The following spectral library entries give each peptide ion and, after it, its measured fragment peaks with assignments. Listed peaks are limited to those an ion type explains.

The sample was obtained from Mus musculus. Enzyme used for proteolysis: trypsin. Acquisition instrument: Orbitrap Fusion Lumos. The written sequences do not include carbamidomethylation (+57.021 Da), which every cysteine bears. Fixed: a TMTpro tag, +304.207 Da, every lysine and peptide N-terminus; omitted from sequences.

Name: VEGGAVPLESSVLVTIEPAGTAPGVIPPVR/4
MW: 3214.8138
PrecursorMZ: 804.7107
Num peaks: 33
155.081 71 internal PG
169.096 60 internal PA
169.133 53 internal VP-CO
175.118 141 y_1
183.149 125 internal PL-CO
187.143 58 internal TI-CO
197.128 60 internal VP
201.123 57 internal VT
211.143 125 internal PL
215.138 59 internal TI
226.118 179 internal PAG
244.092 61 internal EGG
254.149 51 internal PGV
305.213 261 whole tag
340.186 221 internal PLE
404.282 195 b_1
427.217 78 internal PLES
451.266 143 y_4-NH3
468.292 303 y_4
533.324 65 b_2
581.375 70 y_5
613.318 54 internal PLESSV
647.366 120 b_4
690.408 81 a_5
718.403 629 b_5
737.464 76 y_7
817.472 999 b_6
834.517 696 y_8
905.554 94 y_9
1063.619 68 y_11
1231.710 480 y_13
1360.749 79 y_14
1574.882 69 y_16
ID confidence: 0.99

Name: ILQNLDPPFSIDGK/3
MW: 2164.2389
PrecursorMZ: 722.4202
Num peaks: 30
120.080 292 imm F
195.112 62 internal PP
217.133 192 internal PF-CO
245.128 120 internal PF
305.214 328 whole tag
314.149 137 internal PFS-H2O
332.160 159 internal PFS
342.181 141 internal PPF
390.303 284 a_1
418.298 902 b_1
429.213 186 internal PPFS
451.319 473 y_1
508.341 650 y_2
531.382 544 b_2
560.270 55 internal PFSID
623.367 690 y_3
657.323 208 internal PPFSID
659.440 393 b_3
736.452 219 y_4
745.488 68 a_4
773.482 474 b_4
823.483 390 y_5
886.566 146 b_5
970.550 165 y_6
984.567 93 b_6-NH3
1001.592 999 b_6
1049.592 62 y_7-H2O
1067.603 322 y_7
1146.646 93 y_8-H2O
1164.656 924 y_8
ID confidence: 0.99

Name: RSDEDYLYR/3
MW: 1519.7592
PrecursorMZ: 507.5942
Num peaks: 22
112.087 84 imm R-NH3
136.075 888 imm Y
158.092 194 y_1-NH3
175.118 730 y_1
249.159 120 internal YL-CO
277.154 68 internal YL
305.214 413 whole tag
321.155 266 y_2-NH3
338.182 171 y_2
434.240 50 y_3-NH3
447.134 56 internal SDED
451.265 169 y_3
614.328 843 y_4
635.383 92 a_3
646.347 108 b_3-NH3
663.373 266 b_3
729.355 192 y_5
858.398 273 y_6
907.442 999 b_5
1060.456 379 y_8
1070.504 210 b_6
1520.761 217 precursor
ID confidence: 0.99

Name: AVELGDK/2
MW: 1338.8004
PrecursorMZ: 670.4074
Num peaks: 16
305.214 570 whole tag
348.256 196 a_1
376.251 691 b_1
447.324 84 a_2
451.319 999 y_1
475.319 402 b_2
566.346 63 y_2
576.367 84 a_3
604.362 669 b_3
623.367 432 y_3
717.445 106 b_4
736.451 93 y_4
774.467 89 b_5
865.493 81 y_5
889.492 124 b_6
890.499 139 b_6 iso1
ID confidence: 0.99

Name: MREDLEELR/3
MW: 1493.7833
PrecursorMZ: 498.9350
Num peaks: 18
158.092 283 y_1-NH3
175.119 910 y_1
271.175 177 y_2-NH3
288.203 999 y_2
305.214 534 whole tag
417.245 247 y_3
436.254 162 b_1
546.288 261 y_4
659.371 645 y_5
774.398 219 y_6
819.397 160 b_4-NH3
836.425 455 b_4
903.441 268 y_7
1042.513 183 y_8-NH3
1078.551 363 b_6
1179.598 267 a_7
1207.594 393 b_7
1494.789 448 precursor
ID confidence: 0.99

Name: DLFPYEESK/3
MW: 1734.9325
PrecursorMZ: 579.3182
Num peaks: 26
120.081 176 imm F
136.075 70 imm Y
231.097 17 internal EE-CO
233.128 226 internal PY-CO
241.082 27 internal EE-H2O
259.092 22 internal EE
261.123 111 internal PY
265.118 20 internal YE-CO
293.113 37 internal YE
305.214 128 whole tag
390.166 91 internal PYE
420.241 403 b_1
451.320 444 y_1
505.330 90 a_2
520.342 28 y_2-H2O
533.325 589 b_2
538.352 346 y_2
649.384 71 y_3-H2O
652.399 248 a_3
667.394 231 y_3
680.393 999 b_3
778.426 77 y_4-H2O
796.437 135 y_4
912.514 28 a_5
940.506 45 b_5
959.499 55 y_5
ID confidence: 0.99